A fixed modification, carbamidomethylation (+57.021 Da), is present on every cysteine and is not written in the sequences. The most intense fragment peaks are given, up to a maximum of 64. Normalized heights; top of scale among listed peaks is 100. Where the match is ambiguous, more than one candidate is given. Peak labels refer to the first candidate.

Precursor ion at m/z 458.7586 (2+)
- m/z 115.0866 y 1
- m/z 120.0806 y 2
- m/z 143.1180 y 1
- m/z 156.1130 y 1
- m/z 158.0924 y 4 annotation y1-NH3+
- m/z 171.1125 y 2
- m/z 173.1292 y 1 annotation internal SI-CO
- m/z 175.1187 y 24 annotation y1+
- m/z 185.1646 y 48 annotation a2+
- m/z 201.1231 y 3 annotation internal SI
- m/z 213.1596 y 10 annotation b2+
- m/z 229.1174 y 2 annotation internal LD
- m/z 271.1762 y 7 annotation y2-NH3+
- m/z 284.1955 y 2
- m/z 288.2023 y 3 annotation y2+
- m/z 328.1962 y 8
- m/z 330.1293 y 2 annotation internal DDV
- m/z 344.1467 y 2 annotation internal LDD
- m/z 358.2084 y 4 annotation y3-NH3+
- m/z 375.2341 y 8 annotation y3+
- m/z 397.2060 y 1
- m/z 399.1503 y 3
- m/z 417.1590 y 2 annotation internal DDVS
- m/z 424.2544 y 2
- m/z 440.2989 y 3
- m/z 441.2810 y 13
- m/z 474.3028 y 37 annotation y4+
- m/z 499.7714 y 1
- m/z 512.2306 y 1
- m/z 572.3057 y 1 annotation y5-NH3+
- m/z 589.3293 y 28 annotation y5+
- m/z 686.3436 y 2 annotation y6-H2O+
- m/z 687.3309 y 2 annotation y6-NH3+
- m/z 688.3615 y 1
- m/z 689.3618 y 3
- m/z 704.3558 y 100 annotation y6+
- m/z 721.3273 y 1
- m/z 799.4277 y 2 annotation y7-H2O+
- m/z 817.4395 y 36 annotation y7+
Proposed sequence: VLDDVSIR
P(correct): 99%
Calculated monoisotopic mass: 915.5025 Da
Share of listed intensity explained: 87%
Bonds covered: 7 of 7
Residues whose order the peaks leave open: none

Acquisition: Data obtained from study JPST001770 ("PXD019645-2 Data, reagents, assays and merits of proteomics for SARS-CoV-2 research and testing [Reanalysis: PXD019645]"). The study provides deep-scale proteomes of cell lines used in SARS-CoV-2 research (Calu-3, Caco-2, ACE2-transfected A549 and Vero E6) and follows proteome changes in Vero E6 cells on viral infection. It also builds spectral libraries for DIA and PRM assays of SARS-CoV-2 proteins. Cleavage enzyme: trypsin. MS/MS acquired on Orbitrap Fusion Lumos.